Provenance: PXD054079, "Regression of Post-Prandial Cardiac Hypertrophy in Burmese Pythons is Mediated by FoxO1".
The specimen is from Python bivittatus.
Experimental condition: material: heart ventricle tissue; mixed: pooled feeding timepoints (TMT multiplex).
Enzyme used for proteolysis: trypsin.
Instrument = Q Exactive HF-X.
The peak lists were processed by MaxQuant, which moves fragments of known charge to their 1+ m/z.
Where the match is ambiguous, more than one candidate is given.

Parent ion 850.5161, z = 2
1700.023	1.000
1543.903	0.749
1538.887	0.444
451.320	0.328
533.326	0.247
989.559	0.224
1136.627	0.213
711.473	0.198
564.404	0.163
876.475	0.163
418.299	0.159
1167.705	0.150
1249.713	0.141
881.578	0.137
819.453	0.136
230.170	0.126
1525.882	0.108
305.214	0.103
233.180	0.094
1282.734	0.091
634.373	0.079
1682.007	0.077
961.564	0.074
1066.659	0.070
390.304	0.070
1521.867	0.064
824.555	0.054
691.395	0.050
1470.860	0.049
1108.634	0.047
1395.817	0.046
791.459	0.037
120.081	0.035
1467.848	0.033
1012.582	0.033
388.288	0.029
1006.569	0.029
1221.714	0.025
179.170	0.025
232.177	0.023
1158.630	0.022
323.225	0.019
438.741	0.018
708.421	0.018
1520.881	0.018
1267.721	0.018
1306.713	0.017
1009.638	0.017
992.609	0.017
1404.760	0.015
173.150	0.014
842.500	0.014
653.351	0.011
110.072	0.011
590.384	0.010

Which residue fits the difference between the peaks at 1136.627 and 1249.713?
The residue matching the gap of 113.086 is leucine or isoleucine (L/I), residue mass 113.084.

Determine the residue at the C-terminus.
It is lysine (K).

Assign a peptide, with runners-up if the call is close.
[TMTpro]-LDTGQGLFLK[TMTpro] (0.99)

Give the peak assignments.
120.08	imm(F)
305.21	whole tag
390.30	a1
418.30	b1
451.32	y1
533.33	b2
564.40	y2
634.37	b3
691.40	b4
711.47	y3
791.46	a5
819.45	b5
824.56	y4
876.48	b6
881.58	y5
961.56	a7
989.56	b7
992.61	y6-17
1009.64	y6
1066.66	y7
1108.63	a8
1136.63	b8
1167.71	y8
1221.71	a9
1249.71	b9
1282.73	y9
1700.02	parent

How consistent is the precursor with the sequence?
The calculated m/z is 850.5156, so the error is +0.6 ppm.

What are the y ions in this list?
y1, y2, y3, y4, y5, y6, y7, y8 and y9.

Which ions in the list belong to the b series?
b1, b2, b3, b4, b5, b6, b7, b8 and b9.